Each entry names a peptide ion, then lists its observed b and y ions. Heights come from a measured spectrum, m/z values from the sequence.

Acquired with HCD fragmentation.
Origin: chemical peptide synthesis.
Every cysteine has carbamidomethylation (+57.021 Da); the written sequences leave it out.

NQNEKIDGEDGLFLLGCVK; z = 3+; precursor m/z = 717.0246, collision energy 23
<peaks>
147.113 / 152 (y1)
243.109 / 207 (b2)
406.212 / 101 (y3)
418.739 / 210 (y7^2)
463.233 / 638 (y4)
572.249 / 202 (b10^2)
576.317 / 690 (y5)
600.760 / 500 (b11^2)
614.289 / 65 (b5)
657.302 / 517 (b12^2)
689.401 / 723 (y6)
727.373 / 76 (b6)
730.836 / 461 (b13^2)
787.378 / 420 (b14^2)
836.470 / 999 (y7)
842.400 / 110 (b7)
843.920 / 151 (b15^2)
953.983 / 338 (y17^2)
1006.575 / 138 (y9)
1028.464 / 101 (b9)
1200.513 / 147 (b11)
1313.597 / 172 (b12)
</peaks>

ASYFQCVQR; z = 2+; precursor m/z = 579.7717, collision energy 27
<peaks>
159.076 / 111 (b2)
175.119 / 164 (y1)
303.178 / 210 (y2)
322.140 / 193 (b3)
345.671 / 70 (y5^2)
402.246 / 146 (y3)
419.205 / 246 (y6^2)
469.208 / 57 (b4)
500.737 / 359 (y7^2)
544.253 / 52 (y8^2)
562.277 / 631 (y4)
597.267 / 26 (b5)
690.335 / 999 (y5)
757.297 / 13 (b6)
837.404 / 909 (y6)
856.366 / 11 (b7)
984.424 / 15 (b8)
1000.467 / 228 (y7)
1087.499 / 28 (y8)
</peaks>

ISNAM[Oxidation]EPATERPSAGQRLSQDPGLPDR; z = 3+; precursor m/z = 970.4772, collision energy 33
<peaks>
175.119 / 157 (y1)
201.123 / 10 (b2)
315.166 / 12 (b3)
386.203 / 19 (b4)
387.199 / 27 (y3)
654.357 / 999 (y6)
769.384 / 8 (y7)
798.908 / 20 (y15^2)
847.434 / 20 (y16^2)
925.485 / 9 (y17^2)
984.474 / 10 (y9)
1097.559 / 468 (y10)
1124.575 / 11 (y21^2)
1128.537 / 178 (b21^2)
</peaks>

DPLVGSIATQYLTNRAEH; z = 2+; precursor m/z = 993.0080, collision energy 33
<peaks>
156.077 / 361 (y1)
213.087 / 258 (b2)
285.119 / 38 (y2)
326.171 / 999 (b3)
356.156 / 32 (y3)
425.239 / 282 (b4)
482.261 / 164 (b5)
512.258 / 51 (y4)
566.281 / 13 (y9^2)
569.293 / 143 (b6)
616.805 / 15 (y10^2)
626.300 / 75 (y5)
652.323 / 18 (y11^2)
682.377 / 49 (b7)
708.865 / 13 (y12^2)
727.348 / 167 (y6)
752.381 / 17 (y13^2)
753.414 / 65 (b8)
780.892 / 76 (y14^2)
830.426 / 56 (y15^2)
840.432 / 129 (y7)
854.462 / 21 (b9)
886.968 / 14 (y16^2)
935.495 / 117 (y17^2)
1003.496 / 158 (y8)
1131.554 / 99 (y9)
1145.584 / 13 (b11)
1232.602 / 151 (y10)
1303.639 / 238 (y11)
1416.723 / 40 (y12)
1503.755 / 23 (y13)
1560.776 / 76 (y14)
</peaks>

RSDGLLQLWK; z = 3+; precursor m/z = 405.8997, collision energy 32
<peaks>
147.113 / 539 (y1)
333.192 / 323 (y2)
359.167 / 300 (b3)
416.189 / 873 (b4)
446.276 / 182 (y3)
529.273 / 999 (b5)
574.335 / 151 (y4)
642.357 / 141 (b6)
687.419 / 176 (y5)
770.416 / 99 (b7)
</peaks>

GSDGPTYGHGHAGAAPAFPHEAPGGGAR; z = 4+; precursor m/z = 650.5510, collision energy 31
<peaks>
145.061 / 256 (b2)
175.119 / 71 (y1)
257.640 / 62 (y6^2)
260.088 / 223 (b3)
317.109 / 196 (b4)
417.220 / 31 (y5)
421.879 / 42 (y13^3)
426.210 / 230 (y9^2)
474.736 / 999 (y10^2)
514.273 / 673 (y6)
533.720 / 46 (b11^2)
548.270 / 119 (y11^2)
557.610 / 72 (y18^3)
569.239 / 38 (b12^2)
576.617 / 69 (y19^3)
585.310 / 494 (y7)
622.303 / 244 (y20^3)
629.284 / 85 (b20^3)
632.315 / 717 (y13^2)
641.310 / 697 (y21^3)
667.834 / 161 (y14^2)
668.787 / 134 (b15^2)
672.298 / 83 (b21^3)
695.665 / 500 (y22^3)
703.352 / 49 (y15^2)
714.353 / 417 (y8)
729.347 / 395 (y23^3)
731.863 / 317 (y16^2)
752.832 / 96 (b17^2)
761.698 / 592 (y24^3)
767.381 / 187 (y17^2)
780.705 / 435 (y25^3)
819.048 / 260 (y26^3)
826.366 / 112 (b18^2)
835.911 / 62 (y18^2)
851.412 / 212 (y9)
864.422 / 100 (y19^2)
948.465 / 470 (y10)
1095.533 / 42 (y11)
1263.623 / 73 (y13)
</peaks>

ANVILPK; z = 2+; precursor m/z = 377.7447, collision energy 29
<peaks>
147.113 / 115 (y1)
186.087 / 419 (b2)
235.670 / 6 (y4^2)
244.166 / 999 (y2)
285.156 / 80 (b3)
285.205 / 3 (y5^2)
357.250 / 361 (y3)
398.240 / 12 (b4)
470.334 / 180 (y4)
569.402 / 144 (y5)
683.445 / 51 (y6)
</peaks>

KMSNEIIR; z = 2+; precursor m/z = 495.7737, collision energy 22
<peaks>
175.119 / 104 (y1)
260.143 / 118 (b2)
288.203 / 29 (y2)
347.175 / 29 (b3)
401.287 / 81 (y3)
408.718 / 346 (b7^2)
431.726 / 36 (y7^2)
461.218 / 9 (b4)
530.330 / 40 (y4)
590.260 / 34 (b5)
644.373 / 56 (y5)
703.344 / 30 (b6)
731.405 / 813 (y6)
816.428 / 122 (b7)
862.445 / 999 (y7)
</peaks>

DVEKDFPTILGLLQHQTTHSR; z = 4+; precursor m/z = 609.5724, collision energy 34
<peaks>
175.119 / 64 (y1)
200.109 / 4 (y3^2)
215.103 / 97 (b2)
262.151 / 68 (y2)
344.145 / 24 (b3)
365.186 / 11 (y6^2)
369.860 / 7 (y9^3)
399.210 / 73 (y3)
407.555 / 17 (y10^3)
416.198 / 45 (b7^2)
426.562 / 17 (y11^3)
433.715 / 178 (y7^2)
466.722 / 25 (b8^2)
472.240 / 27 (b4)
497.744 / 77 (y8^2)
500.258 / 204 (y4)
554.286 / 260 (y9^2)
567.985 / 17 (y15^3)
587.267 / 115 (b5)
601.305 / 212 (y5)
608.316 / 8 (b11^2)
610.828 / 126 (y10^2)
612.328 / 8 (b16^3)
639.339 / 999 (y11^2)
695.881 / 633 (y12^2)
698.048 / 12 (y18^3)
729.364 / 294 (y6)
734.336 / 291 (b6)
752.423 / 138 (y13^2)
802.947 / 80 (y14^2)
851.473 / 39 (y15^2)
866.423 / 382 (y7)
932.436 / 194 (b8)
982.521 / 11 (y17^2)
994.481 / 161 (y8)
1045.520 / 108 (b9)
1107.565 / 48 (y9)
1277.671 / 26 (y11)
1390.755 / 9 (y12)
</peaks>